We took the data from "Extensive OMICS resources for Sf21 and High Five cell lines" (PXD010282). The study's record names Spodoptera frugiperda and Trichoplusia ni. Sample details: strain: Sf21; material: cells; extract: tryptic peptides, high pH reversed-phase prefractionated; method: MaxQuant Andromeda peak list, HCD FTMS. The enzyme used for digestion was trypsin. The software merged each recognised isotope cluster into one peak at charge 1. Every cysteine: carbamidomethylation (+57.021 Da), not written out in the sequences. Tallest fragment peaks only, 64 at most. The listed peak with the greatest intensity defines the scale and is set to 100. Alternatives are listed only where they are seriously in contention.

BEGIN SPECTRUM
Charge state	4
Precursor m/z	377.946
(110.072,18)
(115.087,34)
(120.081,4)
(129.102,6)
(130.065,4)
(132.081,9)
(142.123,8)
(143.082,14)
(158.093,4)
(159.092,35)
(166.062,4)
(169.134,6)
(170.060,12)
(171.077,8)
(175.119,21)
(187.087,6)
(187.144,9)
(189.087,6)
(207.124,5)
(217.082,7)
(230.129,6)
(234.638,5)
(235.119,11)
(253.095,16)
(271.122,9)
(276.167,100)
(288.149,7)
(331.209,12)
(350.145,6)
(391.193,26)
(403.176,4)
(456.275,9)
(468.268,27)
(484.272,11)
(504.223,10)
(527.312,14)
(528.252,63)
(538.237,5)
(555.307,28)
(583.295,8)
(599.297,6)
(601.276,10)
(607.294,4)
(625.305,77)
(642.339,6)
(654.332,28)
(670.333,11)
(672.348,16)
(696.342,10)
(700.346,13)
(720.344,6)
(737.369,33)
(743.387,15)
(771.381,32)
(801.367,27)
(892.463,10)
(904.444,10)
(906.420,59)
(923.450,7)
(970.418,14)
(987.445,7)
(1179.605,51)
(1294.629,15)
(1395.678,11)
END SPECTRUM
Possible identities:
- ITDMRPVAPHDTR (confidence 99%)
Calculated mass: 1507.7565 Da
Matched intensity: 42%
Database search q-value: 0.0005
Order not fixed by the main ion series: M4-R5, P6-V7
Marked peaks: 110.072: imm(H); 158.093: y1-NH3; 175.119: y1; 187.144: a2; 276.167: y2; 350.145: int PHD; 391.193: y3; 403.176: int DMR; 484.272: int MRPV; 504.223: int TDMR; 528.252: y4; 599.297: b5-H2O; 607.294: y5-H2O; 625.305: y5; 696.342: y6; 892.463: y8; 1179.605: y10; 1294.629: y11; 1395.678: y12